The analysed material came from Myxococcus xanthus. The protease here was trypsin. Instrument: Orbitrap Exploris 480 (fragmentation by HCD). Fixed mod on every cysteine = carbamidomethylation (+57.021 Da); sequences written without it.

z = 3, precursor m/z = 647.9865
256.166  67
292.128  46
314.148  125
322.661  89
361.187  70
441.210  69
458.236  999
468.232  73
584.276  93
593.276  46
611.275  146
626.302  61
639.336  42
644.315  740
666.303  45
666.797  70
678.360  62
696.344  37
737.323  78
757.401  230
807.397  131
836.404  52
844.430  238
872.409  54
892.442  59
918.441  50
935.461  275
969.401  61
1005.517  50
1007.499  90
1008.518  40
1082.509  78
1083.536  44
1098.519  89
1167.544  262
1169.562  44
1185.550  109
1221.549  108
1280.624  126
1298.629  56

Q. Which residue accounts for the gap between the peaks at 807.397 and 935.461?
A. A residue mass of 128.059, that of glutamine (Q), matches the observed gap of 128.064.

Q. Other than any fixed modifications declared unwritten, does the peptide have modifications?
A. No, none to report.

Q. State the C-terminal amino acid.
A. R (arginine).

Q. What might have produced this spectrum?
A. VVVNHEEQYSIWPADR - 99%

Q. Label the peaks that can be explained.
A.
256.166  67 unassigned
292.128  46 int QY
314.148  125 y5-NH3++
322.661  89 y5++
361.187  70 y3
441.210  69 y4-NH3
458.236  999 y4
468.232  73 b8++
584.276  93 b10-H2O++
593.276  46 b10++
611.275  146 unassigned
626.302  61 y5-H2O
639.336  42 unassigned
644.315  740 y5
666.303  45 unassigned
666.797  70 unassigned
678.360  62 b6
696.344  37 unassigned
737.323  78 unassigned
757.401  230 y6
807.397  131 b7
836.404  52 unassigned
844.430  238 y7
872.409  54 y14++
892.442  59 unassigned
918.441  50 b8-NH3
935.461  275 b8
969.401  61 unassigned
1005.517  50 unassigned
1007.499  90 y8
1008.518  40 unassigned
1082.509  78 unassigned
1083.536  44 unassigned
1098.519  89 b9
1167.544  262 b10-H2O
1169.562  44 unassigned
1185.550  109 b10
1221.549  108 unassigned
1280.624  126 b11-H2O
1298.629  56 b11

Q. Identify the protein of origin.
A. Antibiotic synthesis protein MbtH (BHS09_15075, A0A4Y6DGP1), residues 13 to 28.